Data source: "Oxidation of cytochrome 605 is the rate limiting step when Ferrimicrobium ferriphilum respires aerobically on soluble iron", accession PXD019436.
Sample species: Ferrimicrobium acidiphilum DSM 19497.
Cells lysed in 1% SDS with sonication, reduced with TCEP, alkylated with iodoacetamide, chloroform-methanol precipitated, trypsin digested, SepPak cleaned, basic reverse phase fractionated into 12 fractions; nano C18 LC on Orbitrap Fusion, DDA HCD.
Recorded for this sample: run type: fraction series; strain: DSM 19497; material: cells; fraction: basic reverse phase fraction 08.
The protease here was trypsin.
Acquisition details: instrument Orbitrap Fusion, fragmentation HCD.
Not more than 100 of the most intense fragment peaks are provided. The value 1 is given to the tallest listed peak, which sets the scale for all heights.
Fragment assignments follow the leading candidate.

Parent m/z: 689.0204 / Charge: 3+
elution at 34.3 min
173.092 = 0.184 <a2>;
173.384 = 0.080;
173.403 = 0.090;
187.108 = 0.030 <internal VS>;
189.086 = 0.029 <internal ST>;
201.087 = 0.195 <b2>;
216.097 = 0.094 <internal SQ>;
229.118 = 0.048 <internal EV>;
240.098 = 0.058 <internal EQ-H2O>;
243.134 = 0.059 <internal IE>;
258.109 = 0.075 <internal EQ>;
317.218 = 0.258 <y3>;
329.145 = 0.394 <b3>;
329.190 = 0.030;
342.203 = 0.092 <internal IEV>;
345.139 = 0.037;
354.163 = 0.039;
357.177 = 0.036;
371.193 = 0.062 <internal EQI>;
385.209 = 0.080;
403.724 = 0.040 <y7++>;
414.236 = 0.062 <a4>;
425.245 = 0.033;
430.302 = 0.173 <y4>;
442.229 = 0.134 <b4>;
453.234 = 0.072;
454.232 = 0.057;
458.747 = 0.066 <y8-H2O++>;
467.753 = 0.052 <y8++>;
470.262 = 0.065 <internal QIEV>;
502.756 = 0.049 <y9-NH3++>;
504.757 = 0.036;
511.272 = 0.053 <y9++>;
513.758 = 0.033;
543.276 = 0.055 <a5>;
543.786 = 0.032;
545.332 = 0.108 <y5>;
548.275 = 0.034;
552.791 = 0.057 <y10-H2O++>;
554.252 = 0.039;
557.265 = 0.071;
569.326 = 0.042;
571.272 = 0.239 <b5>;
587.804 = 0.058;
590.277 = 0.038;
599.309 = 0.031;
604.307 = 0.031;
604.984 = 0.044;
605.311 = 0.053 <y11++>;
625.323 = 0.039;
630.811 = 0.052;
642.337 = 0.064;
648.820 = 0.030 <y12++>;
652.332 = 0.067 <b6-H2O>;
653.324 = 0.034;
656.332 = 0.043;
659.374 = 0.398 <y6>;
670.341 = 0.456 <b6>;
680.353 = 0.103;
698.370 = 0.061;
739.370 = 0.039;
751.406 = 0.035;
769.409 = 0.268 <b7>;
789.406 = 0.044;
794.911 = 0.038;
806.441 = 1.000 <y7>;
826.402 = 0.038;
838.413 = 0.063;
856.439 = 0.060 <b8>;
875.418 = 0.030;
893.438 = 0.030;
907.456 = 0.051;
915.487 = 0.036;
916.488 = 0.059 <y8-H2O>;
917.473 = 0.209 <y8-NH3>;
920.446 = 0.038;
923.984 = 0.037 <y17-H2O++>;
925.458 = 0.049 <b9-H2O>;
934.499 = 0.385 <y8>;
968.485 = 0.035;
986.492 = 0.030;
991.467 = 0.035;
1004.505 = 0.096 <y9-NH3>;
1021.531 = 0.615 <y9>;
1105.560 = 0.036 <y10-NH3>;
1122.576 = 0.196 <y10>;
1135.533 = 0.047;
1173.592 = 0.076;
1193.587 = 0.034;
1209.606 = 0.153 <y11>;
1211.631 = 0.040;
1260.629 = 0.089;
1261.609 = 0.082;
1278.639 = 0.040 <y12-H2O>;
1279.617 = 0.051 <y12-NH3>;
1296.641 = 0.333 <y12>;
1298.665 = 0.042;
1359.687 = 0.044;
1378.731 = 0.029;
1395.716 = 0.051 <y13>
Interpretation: AEQIEVVSSTSQFNDIGIK
How sure: near certain
Modifications: none
Matched intensity: 75%
Cleavages seen: 15 of 18
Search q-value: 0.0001
Protein: Membrane transport protein mmpL8 (mmpL8, A0A0D8FY34)
Protein's organism: Ferrimicrobium acidiphilum